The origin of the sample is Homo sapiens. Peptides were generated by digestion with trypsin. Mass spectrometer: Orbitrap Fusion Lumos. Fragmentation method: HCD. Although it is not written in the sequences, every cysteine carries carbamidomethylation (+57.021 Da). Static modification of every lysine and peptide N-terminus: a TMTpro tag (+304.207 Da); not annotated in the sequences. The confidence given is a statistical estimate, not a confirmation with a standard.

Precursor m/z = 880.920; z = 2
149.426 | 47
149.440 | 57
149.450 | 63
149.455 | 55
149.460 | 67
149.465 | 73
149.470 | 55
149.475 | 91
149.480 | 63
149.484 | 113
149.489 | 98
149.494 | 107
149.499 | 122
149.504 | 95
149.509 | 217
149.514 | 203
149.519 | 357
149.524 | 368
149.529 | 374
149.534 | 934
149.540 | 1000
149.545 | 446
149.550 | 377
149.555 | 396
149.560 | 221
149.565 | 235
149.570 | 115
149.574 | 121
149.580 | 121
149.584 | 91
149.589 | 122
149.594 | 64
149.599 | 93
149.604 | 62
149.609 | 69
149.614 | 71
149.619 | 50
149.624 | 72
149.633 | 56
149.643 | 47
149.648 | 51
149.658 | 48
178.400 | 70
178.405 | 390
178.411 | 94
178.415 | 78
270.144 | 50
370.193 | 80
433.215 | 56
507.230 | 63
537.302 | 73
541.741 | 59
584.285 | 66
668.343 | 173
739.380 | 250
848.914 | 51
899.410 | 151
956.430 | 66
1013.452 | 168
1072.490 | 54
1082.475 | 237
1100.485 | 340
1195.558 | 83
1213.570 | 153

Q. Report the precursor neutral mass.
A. Mass (neutral) 1759.825 Da, computed as (m/z − 1.00728) × 2.

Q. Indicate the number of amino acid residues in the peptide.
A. 14 amino acid residues.

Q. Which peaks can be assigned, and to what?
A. 537.302 b2 +TM, 668.343 b3 +M, 739.380 b4 +A, 899.410 b5 +C, 956.430 b6 +G, 1013.452 b7 +G, 1100.485 b8 +S, 1213.570 b9 +I, 1082.475 b8-H2O, 1195.558 b9-H2O, 1072.490 a8

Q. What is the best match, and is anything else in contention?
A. TMMACGGSIQTSVN, high, 99%

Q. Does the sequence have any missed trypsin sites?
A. No, none.

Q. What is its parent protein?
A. T-complex protein 1 subunit eta (CCT7, Q99832), residues 322 to 335.

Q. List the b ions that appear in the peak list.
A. b2, b3, b4, b5, b6, b7, b8 and b9.